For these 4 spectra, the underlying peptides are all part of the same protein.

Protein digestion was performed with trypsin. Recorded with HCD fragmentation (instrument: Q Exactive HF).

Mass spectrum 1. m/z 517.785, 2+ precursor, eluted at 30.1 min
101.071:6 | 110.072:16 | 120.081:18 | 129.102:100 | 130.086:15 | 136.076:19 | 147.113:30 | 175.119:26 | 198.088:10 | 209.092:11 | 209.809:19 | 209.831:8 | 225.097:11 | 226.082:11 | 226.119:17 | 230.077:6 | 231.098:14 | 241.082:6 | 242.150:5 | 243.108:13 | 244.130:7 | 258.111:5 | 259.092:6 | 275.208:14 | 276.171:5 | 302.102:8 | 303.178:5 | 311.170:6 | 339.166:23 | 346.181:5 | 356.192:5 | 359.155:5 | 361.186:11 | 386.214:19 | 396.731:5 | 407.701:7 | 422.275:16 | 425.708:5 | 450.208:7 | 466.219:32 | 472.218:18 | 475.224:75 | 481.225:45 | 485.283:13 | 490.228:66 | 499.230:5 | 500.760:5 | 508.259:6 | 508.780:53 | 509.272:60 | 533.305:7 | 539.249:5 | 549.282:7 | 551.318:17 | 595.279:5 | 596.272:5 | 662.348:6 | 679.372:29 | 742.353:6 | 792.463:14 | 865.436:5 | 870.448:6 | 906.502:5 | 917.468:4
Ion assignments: y1 at 147.113, y2 at 275.208, y3 at 422.275, y4 at 551.318, y5 at 679.372, y6 at 792.463, y6 2+ at 396.731, y7 at 906.502, b2 at 243.108, b3 at 356.192, y1-H2O at 129.102, y1-NH3 at 130.086, y4-H2O at 533.305, y5-NH3 at 662.348, b2-H2O at 225.097, b2-NH3 at 226.082, b3-NH3 at 339.166, b5-H2O at 595.279, b5-NH3 at 596.272, b6-H2O at 742.353, b7-H2O at 870.448, a1 at 101.071, precursor-H2O 2+ at 508.780, precursor-NH3 2+ at 509.272, imm. F at 120.081
First choice: QNLQEFKK
Probability: 0.99
Another precursor seems to contribute: DKDNFDAGHVM(+15.99)GAR [z=3] - y1 at 175.119, b2 at 244.130, y3 at 303.178, b3 at 359.155, y4 at 450.208, y5 at 549.282

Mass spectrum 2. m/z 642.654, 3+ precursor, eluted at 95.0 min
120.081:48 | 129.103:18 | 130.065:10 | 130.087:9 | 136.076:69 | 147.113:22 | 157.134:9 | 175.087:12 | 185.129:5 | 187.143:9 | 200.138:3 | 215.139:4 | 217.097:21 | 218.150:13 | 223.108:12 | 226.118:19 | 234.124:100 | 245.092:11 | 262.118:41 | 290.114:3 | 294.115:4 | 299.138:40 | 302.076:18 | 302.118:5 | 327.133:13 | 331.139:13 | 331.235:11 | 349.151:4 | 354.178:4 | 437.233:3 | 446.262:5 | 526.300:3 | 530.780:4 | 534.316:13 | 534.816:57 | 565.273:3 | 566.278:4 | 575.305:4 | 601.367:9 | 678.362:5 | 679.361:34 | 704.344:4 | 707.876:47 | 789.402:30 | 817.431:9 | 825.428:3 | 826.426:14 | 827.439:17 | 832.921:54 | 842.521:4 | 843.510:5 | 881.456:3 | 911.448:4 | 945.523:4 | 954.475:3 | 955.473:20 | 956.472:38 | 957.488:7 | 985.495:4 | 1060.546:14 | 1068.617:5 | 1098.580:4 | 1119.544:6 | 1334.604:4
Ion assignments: y1 at 147.113, y2 at 218.150, y3 at 331.235, y4 at 446.262, y5 at 575.305, y6 at 704.344, y7 at 817.431, y8 at 945.523, y9 at 1060.546, y9 2+ at 530.780, y12 2+ at 679.361, y13 2+ at 707.876, y14 2+ at 789.402, y15 2+ at 832.921, b2 at 262.118, b3 at 349.151, y1-H2O at 129.103, y1-NH3 at 130.087, y2-H2O at 200.138, b2-NH3 at 245.092, b3-H2O at 331.139, a2 at 234.124, internal LA-CO at 157.134, internal LA at 185.129, imm. F at 120.081, imm. Y at 136.076
First choice: NFSYGPSIDKLEEDLAK
Probability: 0.99

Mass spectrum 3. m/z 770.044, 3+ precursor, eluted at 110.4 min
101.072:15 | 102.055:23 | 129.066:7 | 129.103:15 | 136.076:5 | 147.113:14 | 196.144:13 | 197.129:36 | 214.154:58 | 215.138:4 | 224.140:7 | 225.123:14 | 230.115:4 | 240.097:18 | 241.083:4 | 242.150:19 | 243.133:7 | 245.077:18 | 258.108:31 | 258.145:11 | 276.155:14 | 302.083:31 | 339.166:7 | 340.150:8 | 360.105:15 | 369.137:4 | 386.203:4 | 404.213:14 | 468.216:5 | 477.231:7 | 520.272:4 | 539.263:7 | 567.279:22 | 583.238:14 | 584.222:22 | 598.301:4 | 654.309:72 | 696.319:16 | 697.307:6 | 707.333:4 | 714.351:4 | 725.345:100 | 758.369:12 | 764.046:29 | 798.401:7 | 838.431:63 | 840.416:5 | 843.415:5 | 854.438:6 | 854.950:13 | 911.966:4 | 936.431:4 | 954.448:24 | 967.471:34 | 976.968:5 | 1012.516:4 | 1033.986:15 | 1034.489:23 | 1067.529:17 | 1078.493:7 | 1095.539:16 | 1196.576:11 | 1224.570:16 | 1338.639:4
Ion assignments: y1 at 147.113, y2 at 276.155, y3 at 404.213, y4 at 567.279, y5 at 654.309, y6 at 725.345, y7 at 838.431, y8 at 967.471, y9 at 1095.539, y10 at 1224.570, y14 2+ at 854.438, y15 2+ at 911.966, y17 2+ at 1033.986, b2 at 242.150, y1-H2O at 129.103, y2-H2O at 258.145, y3-H2O at 386.203, y6-H2O at 707.333, y9-NH3 at 1078.493, y9-H2O 2+ at 539.263, b2-H2O at 224.140, b2-NH3 at 225.123, b3-H2O at 339.166, b3-NH3 at 340.150, b5-H2O at 583.238, b5-NH3 at 584.222, b6-H2O at 696.319, b6-NH3 at 697.307, b8-NH3 at 954.448, b8-H2O 2+ at 477.231, b9-NH3 at 1067.529, b10-NH3 at 1196.576, b10-H2O 2+ at 598.301, a1 at 101.072, a2 at 214.154, precursor-H2O 3+ at 764.046, internal EI-CO at 215.138, internal EQ-CO at 230.115, internal EQ-H2O at 240.097, internal EI at 243.133, internal DE at 245.077, internal EQ at 258.108, internal DED at 360.105, imm. E at 102.055, imm. Y at 136.076, y17 2+ M+1 at 1034.489
First choice: QLDEDLKEIEQELASYQEK
Probability: 0.99

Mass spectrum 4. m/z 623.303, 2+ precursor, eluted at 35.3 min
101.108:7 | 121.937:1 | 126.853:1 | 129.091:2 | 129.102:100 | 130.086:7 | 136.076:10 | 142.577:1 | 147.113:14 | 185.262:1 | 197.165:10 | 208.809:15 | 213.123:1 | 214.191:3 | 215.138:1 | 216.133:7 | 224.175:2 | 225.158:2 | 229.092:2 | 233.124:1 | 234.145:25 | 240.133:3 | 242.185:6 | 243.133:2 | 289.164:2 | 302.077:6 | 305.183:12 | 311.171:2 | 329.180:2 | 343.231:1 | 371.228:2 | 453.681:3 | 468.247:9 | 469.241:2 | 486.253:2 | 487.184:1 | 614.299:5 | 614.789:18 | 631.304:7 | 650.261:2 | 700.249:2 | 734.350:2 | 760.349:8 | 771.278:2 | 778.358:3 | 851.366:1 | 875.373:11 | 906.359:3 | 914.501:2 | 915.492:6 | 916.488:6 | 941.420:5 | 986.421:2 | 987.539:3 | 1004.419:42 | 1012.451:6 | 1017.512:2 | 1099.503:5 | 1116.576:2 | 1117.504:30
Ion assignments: y1 at 147.113, y2 at 234.145, y3 at 305.183, y4 at 468.247, y5 at 631.304, y6 at 760.349, y7 at 875.373, y8 at 1004.419, y9 at 1117.504, b2 at 242.185, b3 at 371.228, b4 at 486.253, b6 at 778.358, b7 at 941.420, b8 at 1012.451, b9 at 1099.503, y1-H2O at 129.102, y1-NH3 at 130.086, y2-H2O at 216.133, y8-H2O at 986.421, b2-H2O at 224.175, b2-NH3 at 225.158, a1 at 101.108, a2 at 214.191, a3 at 343.231, precursor-H2O 2+ at 614.299, precursor-NH3 2+ at 614.789, internal IE-CO at 215.138, internal IE at 243.133, imm. Y at 136.076
First choice: KIEDEYYASK
Probability: 0.99

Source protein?
Septation ring formation regulator EzrA (ezrA, A0A3Q8C978, Liquorilactobacillus hordei).

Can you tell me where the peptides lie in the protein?
QNLQEFKK (125-132), NFSYGPSIDKLEEDLAK (159-175), QLDEDLKEIEQELASYQEK (350-368), KIEDEYYASK (556-565).

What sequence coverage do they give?
9% of the sequence (54 out of 570 residues).